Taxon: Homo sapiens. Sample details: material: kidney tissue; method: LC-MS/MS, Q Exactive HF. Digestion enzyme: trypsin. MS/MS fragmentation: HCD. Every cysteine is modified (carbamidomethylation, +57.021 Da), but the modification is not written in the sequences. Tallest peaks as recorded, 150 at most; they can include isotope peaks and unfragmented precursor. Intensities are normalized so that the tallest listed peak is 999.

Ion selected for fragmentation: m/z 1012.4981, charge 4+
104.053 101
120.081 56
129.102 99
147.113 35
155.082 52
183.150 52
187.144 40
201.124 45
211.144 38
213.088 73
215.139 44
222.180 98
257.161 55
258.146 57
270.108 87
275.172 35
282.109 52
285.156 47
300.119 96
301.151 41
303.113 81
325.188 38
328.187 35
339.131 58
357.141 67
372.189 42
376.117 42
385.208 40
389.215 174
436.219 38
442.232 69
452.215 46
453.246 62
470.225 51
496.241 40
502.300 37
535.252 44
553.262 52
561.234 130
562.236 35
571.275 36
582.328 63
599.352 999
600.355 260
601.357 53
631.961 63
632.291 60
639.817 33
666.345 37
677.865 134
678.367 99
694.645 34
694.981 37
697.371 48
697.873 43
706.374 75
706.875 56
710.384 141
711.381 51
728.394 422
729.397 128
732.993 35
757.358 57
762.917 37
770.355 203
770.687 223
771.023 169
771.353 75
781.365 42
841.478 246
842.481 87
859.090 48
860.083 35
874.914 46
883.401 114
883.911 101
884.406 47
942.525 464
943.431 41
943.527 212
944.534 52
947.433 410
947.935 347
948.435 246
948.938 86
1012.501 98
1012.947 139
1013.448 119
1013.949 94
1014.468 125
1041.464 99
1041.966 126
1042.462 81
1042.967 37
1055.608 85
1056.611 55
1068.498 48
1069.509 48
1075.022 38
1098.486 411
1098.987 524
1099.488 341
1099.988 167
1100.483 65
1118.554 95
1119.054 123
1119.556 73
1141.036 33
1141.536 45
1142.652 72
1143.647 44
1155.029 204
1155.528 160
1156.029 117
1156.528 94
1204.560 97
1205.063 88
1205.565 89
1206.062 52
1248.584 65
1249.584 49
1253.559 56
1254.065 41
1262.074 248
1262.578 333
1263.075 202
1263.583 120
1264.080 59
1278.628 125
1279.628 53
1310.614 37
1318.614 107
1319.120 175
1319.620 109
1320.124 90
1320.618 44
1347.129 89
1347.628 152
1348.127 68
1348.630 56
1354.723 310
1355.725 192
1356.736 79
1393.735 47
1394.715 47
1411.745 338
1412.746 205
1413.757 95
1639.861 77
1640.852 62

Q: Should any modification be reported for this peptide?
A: The answer is no.

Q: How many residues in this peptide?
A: The peptide is 37 residues long.

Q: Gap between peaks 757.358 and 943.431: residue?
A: Gap: 186.073 | Match: tryptophan (W) | Residue mass: 186.079

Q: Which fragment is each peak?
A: 147.11 is y1 | 275.17 is y2 | 389.22 is y3 | 502.30 is y4 | 599.35 is y5 | 728.39 is y6 | 841.48 is y7 | 942.53 is y8 | 1055.61 is y9 | 1142.65 is y10 | 1354.72 is y12 | 677.87 is y12²⁺ | 1411.75 is y13 | 706.37 is y13²⁺ | 762.92 is y14²⁺ | 1639.86 is y15 | 376.12 is b3 | 561.23 is b5 | 757.36 is b7 | 943.43 is b8 | 1014.47 is b9 | 1248.58 is b11 | 781.37 is b14²⁺ | 883.40 is b16²⁺ | 947.43 is b17²⁺ | 631.96 is b17³⁺ | 1041.46 is b19²⁺ | 694.65 is b19³⁺ | 1098.49 is b20²⁺ | 1155.03 is b21²⁺ | 770.36 is b21³⁺ | 1204.56 is b22²⁺ | 1262.07 is b23²⁺ | 1318.61 is b24²⁺ | 1347.13 is b25²⁺ | 129.10 is y1-H2O | 257.16 is y2-H2O | 258.15 is y2-NH3 | 372.19 is y3-NH3 | 582.33 is y5-NH3 | 710.38 is y6-H2O | 1393.74 is y13-H2O | 1394.72 is y13-NH3 | 697.37 is y13-H2O²⁺ | 1253.56 is b23-NH3²⁺ | 1012.50 is parent⁴⁺ | 155.08 is int(GP) | 183.15 is int(PL-CO) | 187.14 is int(LT-CO) | 201.12 is int(SL) | 211.14 is int(PL) | 213.09 is int(PD) | 215.14 is int(LT) | 270.11 is int(GPD) | 282.11 is int(PDS-H2O) | 285.16 is int(GNI) | 300.12 is int(PDS) | 301.15 is int(DGK) | 303.11 is int(MGN) | 325.19 is int(PLN) | 328.19 is int(IVD) | 357.14 is int(GPDS) | 385.21 is int(VDIG) | 442.23 is int(NIVD) | 453.25 is int(PLNQ) | 104.05 is immonium M | 120.08 is immonium F | 562.24 is b5 isotope | 600.36 is y5 isotope | 601.36 is y5 2nd isotope | 632.29 is b17³⁺ isotope | 678.37 is y12²⁺ isotope | 694.98 is b19³⁺ isotope | 697.87 is y13-H2O²⁺ isotope | 706.88 is y13²⁺ isotope | 711.38 is y6-H2O isotope | 729.40 is y6 isotope | 770.69 is b21³⁺ isotope | 771.02 is b21³⁺ 2nd isotope | 771.35 is b21³⁺ 3rd isotope | 842.48 is y7 isotope | 943.53 is y8 isotope | 944.53 is y8 2nd isotope | 947.94 is b17²⁺ isotope | 948.44 is b17²⁺ 2nd isotope | 948.94 is b17²⁺ 3rd isotope | 1041.97 is b19²⁺ isotope | 1042.46 is b19²⁺ 2nd isotope | 1042.97 is b19²⁺ 3rd isotope | 1056.61 is y9 isotope | 1098.99 is b20²⁺ isotope | 1099.49 is b20²⁺ 2nd isotope | 1099.99 is b20²⁺ 3rd isotope | 1143.65 is y10 isotope | 1155.53 is b21²⁺ isotope | 1156.03 is b21²⁺ 2nd isotope | 1156.53 is b21²⁺ 3rd isotope | 1205.06 is b22²⁺ isotope | 1205.57 is b22²⁺ 2nd isotope | 1206.06 is b22²⁺ 3rd isotope | 1249.58 is b11 isotope | 1254.07 is b23-NH3²⁺ isotope | 1262.58 is b23²⁺ isotope | 1263.08 is b23²⁺ 2nd isotope | 1263.58 is b23²⁺ 3rd isotope | 1319.12 is b24²⁺ isotope | 1319.62 is b24²⁺ 2nd isotope | 1320.12 is b24²⁺ 3rd isotope | 1347.63 is b25²⁺ isotope | 1348.13 is b25²⁺ 2nd isotope | 1348.63 is b25²⁺ 3rd isotope | 1355.73 is y12 isotope | 1356.74 is y12 2nd isotope | 1412.75 is y13 isotope | 1413.76 is y13 2nd isotope | 1640.85 is y15 isotope

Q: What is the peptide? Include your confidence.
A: MEDGKPVWAPHPTDGFQMGNIVDIGPDSLTIEPLNQK
Reliability: very strong
Other candidates: none close

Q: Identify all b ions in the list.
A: b3, b5, b7, b8, b9, b11, b14, b16, b17, b19, b20, b21, b22, b23, b24 and b25.